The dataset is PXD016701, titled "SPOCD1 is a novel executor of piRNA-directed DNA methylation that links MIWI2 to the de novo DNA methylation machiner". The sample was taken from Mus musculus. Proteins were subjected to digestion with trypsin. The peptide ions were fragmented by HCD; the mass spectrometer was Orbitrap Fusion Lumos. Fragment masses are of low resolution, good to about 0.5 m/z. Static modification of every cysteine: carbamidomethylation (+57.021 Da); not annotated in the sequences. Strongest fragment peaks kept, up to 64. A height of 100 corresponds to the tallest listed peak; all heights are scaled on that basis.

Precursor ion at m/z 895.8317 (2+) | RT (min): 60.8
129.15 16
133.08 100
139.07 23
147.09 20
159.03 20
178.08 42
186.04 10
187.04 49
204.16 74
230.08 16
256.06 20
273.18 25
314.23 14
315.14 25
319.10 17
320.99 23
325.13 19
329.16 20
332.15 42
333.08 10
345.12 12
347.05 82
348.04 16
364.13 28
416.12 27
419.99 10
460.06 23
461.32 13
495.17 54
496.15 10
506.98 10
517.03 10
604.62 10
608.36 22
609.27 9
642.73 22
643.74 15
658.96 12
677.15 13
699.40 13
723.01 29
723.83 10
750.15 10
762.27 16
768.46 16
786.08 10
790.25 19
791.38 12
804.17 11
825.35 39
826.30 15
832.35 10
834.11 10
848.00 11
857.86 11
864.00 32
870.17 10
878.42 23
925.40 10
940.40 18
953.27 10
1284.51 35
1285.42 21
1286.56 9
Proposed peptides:
1. DACCPSCDGCLYQGK (very high, 99%)
PTMs: only the fixed ones | Matched intensity: 49% | Backbone bonds with an ion: 11 of 14 | Precursor neutral mass: 1789.649 Da | Order not fixed by the main ion series: D1-A2, P5-C7
Peak labels: 129.15 y1-H2O, 147.09 y1, 159.03 a2, 186.04 y2-H2O, 187.04 b2, 204.16 y2, 314.23 y3-H2O, 315.14 y3-NH3, 319.10 a3, 329.16 b3-H2O, 332.15 y3, 347.05 b3, 495.17 y4, 496.15 y4 isotope, 506.98 b4, 608.36 y5, 609.27 y5 isotope, 642.73 y11++, 723.01 y12++, 768.46 y6, 825.35 y7, 826.30 y7 isotope, 940.40 y8, 1284.51 y11, 1285.42 y11 isotope